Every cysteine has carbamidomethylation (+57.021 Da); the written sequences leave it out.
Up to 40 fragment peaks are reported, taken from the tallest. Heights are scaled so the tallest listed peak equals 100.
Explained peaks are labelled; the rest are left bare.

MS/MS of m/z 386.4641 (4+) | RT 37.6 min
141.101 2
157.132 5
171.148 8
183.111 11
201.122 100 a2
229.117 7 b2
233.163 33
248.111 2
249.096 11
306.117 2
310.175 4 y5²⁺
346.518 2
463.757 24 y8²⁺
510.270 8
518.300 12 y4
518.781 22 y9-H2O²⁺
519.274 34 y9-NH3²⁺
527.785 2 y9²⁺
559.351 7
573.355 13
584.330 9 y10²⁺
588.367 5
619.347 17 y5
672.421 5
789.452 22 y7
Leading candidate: DLFIQHGLTTNRK
Reliability: confident
PTMs: none; Elemental formula: C68H111N21O20; Theoretical neutral mass: 1541.8314 Da; Mass error: -2.7 ppm; Share of listed intensity explained: 69%; Bond coverage: 7 of 12; Order not shown by the fragments: D1-L2, G7-L8, T10-K13

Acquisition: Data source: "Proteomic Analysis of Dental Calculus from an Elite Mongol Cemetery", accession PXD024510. The protease here was trypsin. The measurements were made on Q Exactive.